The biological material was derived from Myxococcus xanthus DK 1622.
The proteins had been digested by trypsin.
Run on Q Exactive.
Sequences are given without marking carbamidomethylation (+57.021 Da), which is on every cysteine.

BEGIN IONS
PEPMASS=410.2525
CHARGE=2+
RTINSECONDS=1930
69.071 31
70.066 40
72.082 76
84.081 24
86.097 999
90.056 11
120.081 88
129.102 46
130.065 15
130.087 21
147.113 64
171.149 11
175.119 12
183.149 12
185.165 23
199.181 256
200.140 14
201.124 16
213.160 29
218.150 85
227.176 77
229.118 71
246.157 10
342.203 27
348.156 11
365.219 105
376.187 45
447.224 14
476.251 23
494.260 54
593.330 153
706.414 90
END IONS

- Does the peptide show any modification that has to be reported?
  No, there is none to report.

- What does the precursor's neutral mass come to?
  818.490 Da, obtained as 2 × (m/z − 1.00728).

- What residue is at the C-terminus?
  Lysine, K.

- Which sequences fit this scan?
  ILVEFAK - 0.98

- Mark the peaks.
  147.113 -> y1 | 218.150 -> y2 | 365.219 -> y3 | 494.260 -> y4 | 593.330 -> y5 | 706.414 -> y6 | 227.176 -> b2 | 129.102 -> y1-18 | 130.087 -> y1-17 | 200.140 -> y2-18 | 201.124 -> y2-17 | 476.251 -> y4-18 | 199.181 -> a2 | 185.165 -> int(LV-28) | 213.160 -> int(LV) | 229.118 -> int(VE) | 342.203 -> int(LVE) | 348.156 -> int(EFA) | 376.187 -> int(VEF) | 447.224 -> int(VEFA) | 72.082 -> V immonium | 84.081 -> K-17 immonium | 86.097 -> L/I immonium | 120.081 -> F immonium

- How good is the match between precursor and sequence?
  With a calculated m/z of 410.2524, the error comes to +0.3 ppm.

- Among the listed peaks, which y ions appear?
  y1, y2, y3, y4, y5 and y6.

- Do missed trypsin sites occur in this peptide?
  Missed sites: 0.

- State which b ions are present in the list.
  b2.